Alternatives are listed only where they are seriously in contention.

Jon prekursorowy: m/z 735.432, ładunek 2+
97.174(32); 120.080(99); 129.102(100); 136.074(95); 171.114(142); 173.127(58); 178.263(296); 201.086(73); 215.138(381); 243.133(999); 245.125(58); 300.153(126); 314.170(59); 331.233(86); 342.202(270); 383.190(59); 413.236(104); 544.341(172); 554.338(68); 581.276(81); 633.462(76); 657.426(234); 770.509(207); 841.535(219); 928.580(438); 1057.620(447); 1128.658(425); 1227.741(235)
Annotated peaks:
m/z 331.233: y3 +LAK
m/z 544.341: y5 +NV
m/z 657.426: y6 +I
m/z 770.509: y7 +I
m/z 928.580: y9 +SA
m/z 1057.620: y10 +E
m/z 1128.658: y11 +A
m/z 243.133: b2 +LE
m/z 342.202: b3 +V
m/z 413.236: b4 +A
m/z 129.102: y1-H2O
m/z 215.138: a2
m/z 171.114: internal VA
m/z 201.086: internal AE
m/z 300.153: internal EVA
Leading candidate: LEVAESAIINVLAK (confidence 0.99)
Modified residues: none; Calculated mass: 1468.8501 Da; Cleavages seen: 8 of 13; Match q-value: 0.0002; Precursor neutral mass: 1468.849 Da; Residues whose order the peaks leave open: L1-E2, S6-A7, N10-V11, L12-K14

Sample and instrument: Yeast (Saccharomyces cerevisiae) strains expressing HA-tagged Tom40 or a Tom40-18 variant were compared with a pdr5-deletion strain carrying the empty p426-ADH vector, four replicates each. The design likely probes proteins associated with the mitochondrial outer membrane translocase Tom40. Recorded for this sample: organism: Saccharomyces cerevisiae. Protease used: trypsin. Precursors were fragmented using HCD.